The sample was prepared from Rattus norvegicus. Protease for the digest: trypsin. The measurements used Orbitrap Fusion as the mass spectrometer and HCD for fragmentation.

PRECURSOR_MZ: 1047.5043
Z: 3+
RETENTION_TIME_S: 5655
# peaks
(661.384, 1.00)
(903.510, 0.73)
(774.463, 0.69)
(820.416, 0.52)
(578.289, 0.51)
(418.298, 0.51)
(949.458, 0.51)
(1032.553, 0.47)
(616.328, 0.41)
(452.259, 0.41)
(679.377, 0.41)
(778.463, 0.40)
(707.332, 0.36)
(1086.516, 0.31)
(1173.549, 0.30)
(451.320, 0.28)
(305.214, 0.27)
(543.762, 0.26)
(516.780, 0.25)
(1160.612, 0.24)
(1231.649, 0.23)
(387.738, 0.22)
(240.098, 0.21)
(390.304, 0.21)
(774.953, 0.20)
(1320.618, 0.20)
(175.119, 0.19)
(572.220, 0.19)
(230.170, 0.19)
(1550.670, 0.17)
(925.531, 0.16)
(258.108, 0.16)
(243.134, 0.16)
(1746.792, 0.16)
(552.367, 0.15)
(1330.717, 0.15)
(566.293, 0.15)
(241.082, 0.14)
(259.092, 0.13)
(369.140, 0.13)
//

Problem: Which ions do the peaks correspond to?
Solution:
  175.119 y1
  578.289 y5
  707.332 y6
  820.416 y7
  949.458 y8
  1086.516 y9
  543.762 y9(2+)
  1173.549 y10
  1320.618 y11
  1550.670 y13
  418.298 b1
  661.384 b4
  774.463 b5
  903.510 b6
  1032.553 b7
  1160.612 b8
  1231.649 b9
  1330.717 b10
  1746.792 y15-64
  390.304 a1
  240.098 int. EQ-18
  241.082 int. EE-18
  243.134 int. EL
  258.108 int. EQ
  259.092 int. EE
  305.214 whole tag

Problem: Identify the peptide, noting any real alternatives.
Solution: (+304.21)-IGGELEEQAVM(+15.99)LDDFSHELESTQSR - 0.99

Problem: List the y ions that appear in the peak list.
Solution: y1, y5, y6, y7, y8, y9, y10, y11 and y13.

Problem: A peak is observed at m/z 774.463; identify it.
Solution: m/z 774.463 is due to b5, that is, the first 5 residues (IGGEL), charge 1+.